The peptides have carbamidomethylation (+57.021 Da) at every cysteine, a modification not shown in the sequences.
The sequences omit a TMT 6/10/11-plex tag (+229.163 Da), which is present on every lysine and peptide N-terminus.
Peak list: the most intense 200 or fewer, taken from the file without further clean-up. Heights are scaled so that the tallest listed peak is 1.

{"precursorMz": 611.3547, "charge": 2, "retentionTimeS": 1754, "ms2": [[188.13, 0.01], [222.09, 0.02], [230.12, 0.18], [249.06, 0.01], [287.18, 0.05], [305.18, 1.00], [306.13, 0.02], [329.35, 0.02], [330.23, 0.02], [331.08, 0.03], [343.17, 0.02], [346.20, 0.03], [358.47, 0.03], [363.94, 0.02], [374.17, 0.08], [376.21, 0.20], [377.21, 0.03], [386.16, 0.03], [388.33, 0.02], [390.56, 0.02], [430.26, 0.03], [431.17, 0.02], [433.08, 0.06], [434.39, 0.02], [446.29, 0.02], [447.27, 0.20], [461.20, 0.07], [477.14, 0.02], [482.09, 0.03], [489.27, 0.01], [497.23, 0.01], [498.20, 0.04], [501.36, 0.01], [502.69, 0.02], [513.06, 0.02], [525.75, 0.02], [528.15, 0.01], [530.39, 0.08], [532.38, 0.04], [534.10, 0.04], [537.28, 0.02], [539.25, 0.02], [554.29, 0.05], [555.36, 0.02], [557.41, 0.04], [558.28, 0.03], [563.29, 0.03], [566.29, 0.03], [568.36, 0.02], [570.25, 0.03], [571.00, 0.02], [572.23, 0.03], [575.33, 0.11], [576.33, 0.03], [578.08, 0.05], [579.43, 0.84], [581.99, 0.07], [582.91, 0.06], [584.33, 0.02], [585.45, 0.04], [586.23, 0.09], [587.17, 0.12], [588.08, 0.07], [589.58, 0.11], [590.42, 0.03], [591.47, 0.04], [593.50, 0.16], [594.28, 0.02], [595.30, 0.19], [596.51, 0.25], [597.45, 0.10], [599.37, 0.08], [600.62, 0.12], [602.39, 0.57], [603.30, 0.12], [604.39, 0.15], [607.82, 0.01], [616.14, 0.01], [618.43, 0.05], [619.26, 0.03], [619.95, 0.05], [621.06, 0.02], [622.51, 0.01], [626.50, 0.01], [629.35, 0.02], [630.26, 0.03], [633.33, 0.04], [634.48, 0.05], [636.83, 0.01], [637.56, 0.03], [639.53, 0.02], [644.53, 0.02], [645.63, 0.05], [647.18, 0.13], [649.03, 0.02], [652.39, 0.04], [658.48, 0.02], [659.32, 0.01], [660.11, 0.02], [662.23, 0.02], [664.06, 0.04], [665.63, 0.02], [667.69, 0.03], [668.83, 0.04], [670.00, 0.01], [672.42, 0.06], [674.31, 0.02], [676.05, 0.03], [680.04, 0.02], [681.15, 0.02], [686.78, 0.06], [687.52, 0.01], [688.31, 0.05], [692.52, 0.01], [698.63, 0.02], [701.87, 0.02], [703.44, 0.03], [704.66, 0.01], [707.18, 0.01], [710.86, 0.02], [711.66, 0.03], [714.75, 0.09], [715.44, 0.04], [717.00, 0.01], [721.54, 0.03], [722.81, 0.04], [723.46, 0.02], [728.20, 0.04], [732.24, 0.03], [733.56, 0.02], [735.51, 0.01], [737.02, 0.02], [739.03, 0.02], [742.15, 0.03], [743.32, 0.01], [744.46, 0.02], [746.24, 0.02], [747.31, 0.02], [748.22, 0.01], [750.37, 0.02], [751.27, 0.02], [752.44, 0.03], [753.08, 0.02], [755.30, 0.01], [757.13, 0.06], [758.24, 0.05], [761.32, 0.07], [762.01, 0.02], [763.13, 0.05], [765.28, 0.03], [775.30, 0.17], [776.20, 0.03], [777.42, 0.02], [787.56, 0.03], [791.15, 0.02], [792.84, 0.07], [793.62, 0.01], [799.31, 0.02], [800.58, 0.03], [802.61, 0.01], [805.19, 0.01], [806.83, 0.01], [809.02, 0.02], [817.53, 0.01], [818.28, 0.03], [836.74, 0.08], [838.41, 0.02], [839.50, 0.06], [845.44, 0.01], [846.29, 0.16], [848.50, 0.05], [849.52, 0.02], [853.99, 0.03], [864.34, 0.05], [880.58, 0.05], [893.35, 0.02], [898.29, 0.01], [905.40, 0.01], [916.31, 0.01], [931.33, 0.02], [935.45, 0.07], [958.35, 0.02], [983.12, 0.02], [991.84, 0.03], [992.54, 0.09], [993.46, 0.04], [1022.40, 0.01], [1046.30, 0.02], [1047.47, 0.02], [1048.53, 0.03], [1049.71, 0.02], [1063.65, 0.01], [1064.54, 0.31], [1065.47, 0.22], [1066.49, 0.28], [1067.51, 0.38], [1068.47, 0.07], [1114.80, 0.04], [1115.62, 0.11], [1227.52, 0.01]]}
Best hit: GSSWQAK (confidence 0.99)
Formula: C49[13C]8H90N12[15N]2O15
Matched intensity: 18%
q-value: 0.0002
Observed mass: 1220.695 Da
Order not fixed by the main ion series: none
Explained peaks: 287.18 = b1; 346.20 = a2; 374.17 = b2; 376.21 = y1; 377.21 = y1 iso1; 430.26 = y2-NH3; 447.27 = y2; 461.20 = b3; 575.33 = y3; 576.33 = y3 iso1; 602.39 = precursor-H2O(2+); 629.35 = b4-H2O; 647.18 = b4; 761.32 = y4; 775.30 = b5; 776.20 = b5 iso1; 846.29 = b6; 848.50 = y5; 849.52 = y5 iso1; 935.45 = y6

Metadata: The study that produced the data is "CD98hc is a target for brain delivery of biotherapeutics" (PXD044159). The sample was prepared from Homo sapiens. Digestion enzyme: trypsin. Fragment spectra were generated by CID and measured on Orbitrap Fusion. Fragments were measured at unit resolution, so match them within 0.5 m/z.